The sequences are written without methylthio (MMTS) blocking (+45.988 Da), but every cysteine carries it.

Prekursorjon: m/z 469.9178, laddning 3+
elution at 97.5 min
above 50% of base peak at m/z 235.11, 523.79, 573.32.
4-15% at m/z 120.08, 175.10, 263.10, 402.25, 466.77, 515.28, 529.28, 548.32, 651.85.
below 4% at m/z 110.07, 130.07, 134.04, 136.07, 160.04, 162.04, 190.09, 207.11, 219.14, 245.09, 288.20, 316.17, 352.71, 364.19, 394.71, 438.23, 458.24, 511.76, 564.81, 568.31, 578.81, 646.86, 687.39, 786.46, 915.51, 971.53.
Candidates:
1. DFVNEVRPYLR - 99%
Modifications: none
Molecular formula: C64H98N18O18
Monoisotopic mass: 1406.7306 Da
Error: +0.7 ppm
Share of listed intensity explained: 87%
Bonds covered: 8 of 10
From protein: glutathione transferase (HPBE_LOCUS10559, A0A183FRS1)
Position in protein: 97-107
Order not fixed by the main ion series: P8-Y9, L10-R11
Explained peaks: 288.20: y2+; 548.32: y4+; 352.71: y5++; 402.25: y6++; 466.77: y7++; 523.79: y8++; 573.32: y9++; 646.86: y10++; 263.10: b2+; 687.39: y5-NH3+; 786.46: y6-NH3+; 915.51: y7-NH3+; 515.28: y8-NH3++; 564.81: y9-NH3++; 245.09: b2-H2O+; 235.11: a2+; 120.08: immonium F; 136.07: immonium Y

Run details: The sample under study is from Heligmosomoides polygyrus bakeri. Conditions of this sample: material: excretory-secretory products; time: L4 stage (6 days post infection). Proteolysis was carried out with trypsin. MS used: LTQ Orbitrap Elite.